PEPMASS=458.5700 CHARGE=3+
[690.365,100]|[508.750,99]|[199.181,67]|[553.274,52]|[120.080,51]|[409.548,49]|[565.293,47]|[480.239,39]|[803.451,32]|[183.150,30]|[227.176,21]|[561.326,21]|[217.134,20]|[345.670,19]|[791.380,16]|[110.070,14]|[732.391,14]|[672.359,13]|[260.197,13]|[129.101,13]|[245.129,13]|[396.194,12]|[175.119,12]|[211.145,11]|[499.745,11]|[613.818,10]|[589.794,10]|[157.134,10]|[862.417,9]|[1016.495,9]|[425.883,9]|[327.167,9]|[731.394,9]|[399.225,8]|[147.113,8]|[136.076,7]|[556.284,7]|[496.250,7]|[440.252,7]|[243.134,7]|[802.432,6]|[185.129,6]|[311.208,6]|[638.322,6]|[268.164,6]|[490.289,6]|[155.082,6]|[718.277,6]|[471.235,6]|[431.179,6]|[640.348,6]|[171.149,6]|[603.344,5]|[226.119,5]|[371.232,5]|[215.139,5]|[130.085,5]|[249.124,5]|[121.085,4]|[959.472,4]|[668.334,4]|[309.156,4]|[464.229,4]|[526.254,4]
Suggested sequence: FPLGPATHGGTYR
Match confidence: high, 99%
Mods: none; Chemical formula: C63H92N18O17; Monoisotopic mass: 1372.6888 Da; Precursor error: -0.4 ppm; Share of listed intensity explained: 57%; Bond coverage: 10 of 12; Neutral mass: 1372.688 Da; Order taken from the database: G10-Y12
Assigned peaks:
m/z 175.119: y1 +R
m/z 496.250: y4 +GTY
m/z 553.274: y5 +G
m/z 345.670: y6(2+) +H
m/z 791.380: y7 +T
m/z 396.194: y7(2+)
m/z 862.417: y8 +A
m/z 959.472: y9 +P
m/z 480.239: y9(2+)
m/z 1016.495: y10 +G
m/z 508.750: y10(2+)
m/z 565.293: y11(2+) +L
m/z 613.818: y12(2+) +P
m/z 409.548: y12(3+)
m/z 245.129: b2 +FP
m/z 471.235: y9-H2O(2+)
m/z 499.745: y10-H2O(2+)
m/z 556.284: y11-H2O(2+)
m/z 217.134: a2
m/z 155.082: int. GP
m/z 183.150: int. PL-CO
m/z 211.145: int. PL
m/z 226.119: int. GPA
m/z 268.164: int. PLG
m/z 327.167: int. GPAT
m/z 464.229: int. PATHG
m/z 110.070: imm(H)
m/z 120.080: imm(F)
m/z 136.076: imm(Y)
m/z 121.085: imm(F) M+1

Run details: Organism of origin: Homo sapiens. Peptides were fragmented with HCD.